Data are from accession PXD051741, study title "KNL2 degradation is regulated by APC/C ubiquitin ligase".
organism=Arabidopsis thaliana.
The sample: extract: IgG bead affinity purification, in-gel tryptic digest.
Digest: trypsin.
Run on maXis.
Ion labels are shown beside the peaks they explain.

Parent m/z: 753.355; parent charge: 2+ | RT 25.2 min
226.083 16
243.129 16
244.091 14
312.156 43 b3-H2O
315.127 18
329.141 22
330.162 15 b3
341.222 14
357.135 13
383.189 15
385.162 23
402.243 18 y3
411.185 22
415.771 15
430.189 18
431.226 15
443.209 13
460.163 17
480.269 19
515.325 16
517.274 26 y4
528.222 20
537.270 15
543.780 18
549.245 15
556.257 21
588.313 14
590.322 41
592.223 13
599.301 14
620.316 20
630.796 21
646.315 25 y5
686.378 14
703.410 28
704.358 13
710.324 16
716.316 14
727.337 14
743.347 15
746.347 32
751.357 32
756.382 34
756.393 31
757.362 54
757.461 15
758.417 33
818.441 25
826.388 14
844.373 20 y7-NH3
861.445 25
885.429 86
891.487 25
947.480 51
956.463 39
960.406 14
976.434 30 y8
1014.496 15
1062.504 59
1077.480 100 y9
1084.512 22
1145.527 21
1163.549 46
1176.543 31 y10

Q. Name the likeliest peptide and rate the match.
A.
1) ISEVTDNTEDLNR | 0.99

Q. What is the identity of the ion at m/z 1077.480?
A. mz=1077.480; ion=y9; description=the last 9 residues (TDNTEDLNR), charge 1+

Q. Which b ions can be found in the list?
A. b3.